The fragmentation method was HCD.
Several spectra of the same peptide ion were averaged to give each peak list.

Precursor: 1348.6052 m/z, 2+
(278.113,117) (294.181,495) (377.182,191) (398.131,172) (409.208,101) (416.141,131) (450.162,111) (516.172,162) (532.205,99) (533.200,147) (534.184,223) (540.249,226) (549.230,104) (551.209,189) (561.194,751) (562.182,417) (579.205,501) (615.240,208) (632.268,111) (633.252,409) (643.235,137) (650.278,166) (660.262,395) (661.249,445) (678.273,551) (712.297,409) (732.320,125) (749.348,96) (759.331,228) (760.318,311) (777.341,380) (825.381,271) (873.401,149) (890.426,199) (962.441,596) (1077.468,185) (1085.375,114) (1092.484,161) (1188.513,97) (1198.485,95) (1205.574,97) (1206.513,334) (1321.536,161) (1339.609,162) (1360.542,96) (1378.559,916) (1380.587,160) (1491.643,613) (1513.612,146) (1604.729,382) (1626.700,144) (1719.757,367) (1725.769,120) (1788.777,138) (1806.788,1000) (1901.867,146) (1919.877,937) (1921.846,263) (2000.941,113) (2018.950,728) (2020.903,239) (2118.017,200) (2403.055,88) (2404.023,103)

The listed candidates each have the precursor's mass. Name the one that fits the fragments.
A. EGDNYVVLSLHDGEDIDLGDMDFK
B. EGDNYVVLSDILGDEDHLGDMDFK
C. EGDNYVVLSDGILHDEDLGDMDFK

Option: B; peptide: EGDNYVVLSDILGDEDHLGDMDFK.

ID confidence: almost certain, 99%
Peak identities:
y2 +FK	294.18
y3 +D	409.21
y4 +M	540.25
y6 +GD	712.30
y7 +L	825.38
y8 +H	962.44
y9 +D	1077.47
y10 +E	1206.51
y11 +D	1321.54
y12 +G	1378.56
y13 +L	1491.64
y14 +I	1604.73
y15 +D	1719.76
y16 +S	1806.79
y17 +L	1919.88
y18 +V	2018.95
y19 +V	2118.02
b4	416.14
b5 +Y	579.21
b6 +V	678.27
b7 +V	777.34
b8 +L	890.43
b10 +SD	1092.48
b11 +I	1205.57
y12-H2O	1360.54
y16-H2O	1788.78
y17-H2O	1901.87
y18-H2O	2000.94
b4-H2O	398.13
b5-H2O	561.19
b5-NH3	562.18
b6-H2O	660.26
b6-NH3	661.25
b7-H2O	759.33
b7-NH3	760.32
b8-NH3	873.40
a5	551.21
a6	650.28
a7	749.35
precursor-H2O 2+	1339.61
internal NY	278.11
internal NYV	377.18
internal GDNY	450.16